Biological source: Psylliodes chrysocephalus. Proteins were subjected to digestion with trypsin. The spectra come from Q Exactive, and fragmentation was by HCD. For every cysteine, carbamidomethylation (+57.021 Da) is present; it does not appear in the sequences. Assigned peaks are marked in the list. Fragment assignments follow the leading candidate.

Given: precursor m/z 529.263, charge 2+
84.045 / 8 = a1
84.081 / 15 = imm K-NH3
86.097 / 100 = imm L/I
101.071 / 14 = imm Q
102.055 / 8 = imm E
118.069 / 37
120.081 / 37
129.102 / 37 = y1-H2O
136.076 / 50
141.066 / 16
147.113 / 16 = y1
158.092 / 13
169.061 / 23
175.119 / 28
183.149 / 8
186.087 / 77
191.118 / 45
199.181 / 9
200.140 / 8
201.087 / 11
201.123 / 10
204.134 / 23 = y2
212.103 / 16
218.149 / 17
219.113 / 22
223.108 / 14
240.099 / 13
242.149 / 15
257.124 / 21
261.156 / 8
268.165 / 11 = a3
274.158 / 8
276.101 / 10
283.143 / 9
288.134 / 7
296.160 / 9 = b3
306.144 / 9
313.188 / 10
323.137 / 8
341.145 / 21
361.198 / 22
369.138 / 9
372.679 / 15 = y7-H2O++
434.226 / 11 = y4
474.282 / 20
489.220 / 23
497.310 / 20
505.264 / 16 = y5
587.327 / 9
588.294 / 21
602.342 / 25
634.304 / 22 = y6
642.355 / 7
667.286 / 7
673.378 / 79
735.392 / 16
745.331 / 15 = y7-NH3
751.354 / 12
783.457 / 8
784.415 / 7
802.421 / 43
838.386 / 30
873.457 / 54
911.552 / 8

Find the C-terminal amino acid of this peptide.
Lysine (K)

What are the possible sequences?
[Gln->pyro-Glu]-QALQEATEGK, firm, 99%

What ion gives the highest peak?
The m/z 86.097 peak is imm L/I, meaning the immonium ion of leucine or isoleucine.

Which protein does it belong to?
Uncharacterized protein (PSYICH_LOCUS307, A0A9P0CE81), residues 25 to 34.

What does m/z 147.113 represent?
m/z 147.113 = y1; the last residue (K), charge 1+.